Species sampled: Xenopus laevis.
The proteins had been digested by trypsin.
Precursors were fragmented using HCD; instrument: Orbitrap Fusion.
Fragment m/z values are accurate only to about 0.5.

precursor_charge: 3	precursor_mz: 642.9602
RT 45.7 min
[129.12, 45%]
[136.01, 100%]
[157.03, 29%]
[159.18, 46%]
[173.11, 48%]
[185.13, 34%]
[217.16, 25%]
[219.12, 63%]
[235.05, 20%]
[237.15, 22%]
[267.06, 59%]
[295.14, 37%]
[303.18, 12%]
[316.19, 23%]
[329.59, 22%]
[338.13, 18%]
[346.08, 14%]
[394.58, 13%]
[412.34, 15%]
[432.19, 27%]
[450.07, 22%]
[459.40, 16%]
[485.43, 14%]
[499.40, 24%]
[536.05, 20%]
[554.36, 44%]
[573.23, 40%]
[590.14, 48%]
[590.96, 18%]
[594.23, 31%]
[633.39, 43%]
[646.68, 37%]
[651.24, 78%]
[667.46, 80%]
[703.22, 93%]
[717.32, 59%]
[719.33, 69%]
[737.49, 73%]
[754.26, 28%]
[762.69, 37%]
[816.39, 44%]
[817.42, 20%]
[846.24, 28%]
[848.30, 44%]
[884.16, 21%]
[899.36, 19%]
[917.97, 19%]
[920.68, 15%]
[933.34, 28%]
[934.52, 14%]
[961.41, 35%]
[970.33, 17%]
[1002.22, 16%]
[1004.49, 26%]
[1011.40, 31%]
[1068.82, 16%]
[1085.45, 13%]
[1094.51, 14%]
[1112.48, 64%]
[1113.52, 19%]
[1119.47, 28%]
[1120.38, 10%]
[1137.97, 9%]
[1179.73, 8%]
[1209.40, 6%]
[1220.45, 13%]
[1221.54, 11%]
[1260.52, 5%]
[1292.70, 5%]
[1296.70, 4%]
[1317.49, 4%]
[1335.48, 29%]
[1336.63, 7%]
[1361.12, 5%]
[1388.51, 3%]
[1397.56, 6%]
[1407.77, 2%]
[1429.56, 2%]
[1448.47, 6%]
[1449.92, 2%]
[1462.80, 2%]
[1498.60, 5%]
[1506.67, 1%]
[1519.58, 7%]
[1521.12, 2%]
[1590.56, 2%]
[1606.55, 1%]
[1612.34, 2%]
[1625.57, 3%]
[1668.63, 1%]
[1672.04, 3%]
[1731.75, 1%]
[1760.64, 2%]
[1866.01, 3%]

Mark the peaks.
303.18 -> y2+ +QR | 554.36 -> y5+ +GGH | 717.32 -> y6+ +Y | 846.24 -> y7+ +E | 933.34 -> y8+ +S | 1004.49 -> y9+ +A | 1119.47 -> y10+ +D | 1220.45 -> y11+ +T | 1335.48 -> y12+ +D | 1448.47 -> y13+ +L | 1519.58 -> y14+ +A | 295.14 -> b2+ +YM | 157.03 -> y1-H2O+ | 1317.49 -> y12-H2O+ | 267.06 -> a2+ | 136.01 -> Imm-Y | 934.52 -> y8+ M+1 | 1120.38 -> y10+ M+1 | 1221.54 -> y11+ M+1 | 1336.63 -> y12+ M+1

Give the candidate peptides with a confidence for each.
1. YMIALDTDASEYGGHQR - 99%

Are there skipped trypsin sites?
No missed cleavages.

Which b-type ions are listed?
b2.

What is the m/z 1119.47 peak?
The ion y10+ accounts for m/z 1119.47: the last 10 residues (DASEYGGHQR), charge 1+.